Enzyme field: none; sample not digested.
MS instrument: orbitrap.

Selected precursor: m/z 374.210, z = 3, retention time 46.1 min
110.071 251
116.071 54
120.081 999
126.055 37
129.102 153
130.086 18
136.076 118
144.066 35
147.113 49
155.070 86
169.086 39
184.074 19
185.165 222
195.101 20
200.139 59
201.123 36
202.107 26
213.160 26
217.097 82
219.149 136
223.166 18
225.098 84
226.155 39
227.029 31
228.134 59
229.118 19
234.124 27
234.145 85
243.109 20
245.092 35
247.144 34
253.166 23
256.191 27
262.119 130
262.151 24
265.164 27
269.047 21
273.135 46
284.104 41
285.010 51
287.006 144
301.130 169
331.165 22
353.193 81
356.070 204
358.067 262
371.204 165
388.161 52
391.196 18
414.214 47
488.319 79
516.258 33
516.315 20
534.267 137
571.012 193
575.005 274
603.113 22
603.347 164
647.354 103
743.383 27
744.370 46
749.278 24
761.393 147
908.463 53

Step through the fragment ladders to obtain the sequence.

A precursor at m/z 374.210 with charge 3+ means a neutral mass of 1119.608 Da.

y series, C-terminal residue first, counted from water plus a proton (19.018):
y1 147.113: +128.095 = K
y2 234.145: +87.032 = S
y3 371.204: +137.059 = H
y4 534.267: +163.063 = Y
y5 647.354: +113.087 = L/I
y6 761.393: +114.039 = N
y7 908.463: +147.070 = F
End of the y ladder to MH+: 212.15 = a gap that could be L/I + V

Sequence with mass gaps: {212.15}FNLYHSK. L is written for L/I.

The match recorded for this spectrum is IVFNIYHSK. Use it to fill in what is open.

- IV: calculated 212.152, observed 212.15
Whole peptide: calculated 1119.608 Da, measured 1119.608.

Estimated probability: 99%
Fragment ions: 110.071 (Imm-H); 120.081 (Imm-F); 129.102 (y1-H2O); 130.086 (y1-NH3); 136.076 (Imm-Y); 147.113 (y1); 185.165 (a2); 200.139 (internal NI-CO); 213.160 (b2); 219.149 (internal VF-CO); 225.098 (internal HS); 228.134 (internal NI); 234.124 (internal FN-CO); 234.145 (y2); 247.144 (internal VF); 262.119 (internal FN); 273.135 (internal YH-CO); 301.130 (internal YH); 353.193 (y3-H2O); 371.204 (y3); 388.161 (internal YHS); 391.196 (internal NIY); 414.214 (internal IYH); 516.258 (y4-H2O); 534.267 (y4); 647.354 (y5); 743.383 (y6-H2O); 744.370 (y6-NH3); 761.393 (y6); 908.463 (y7)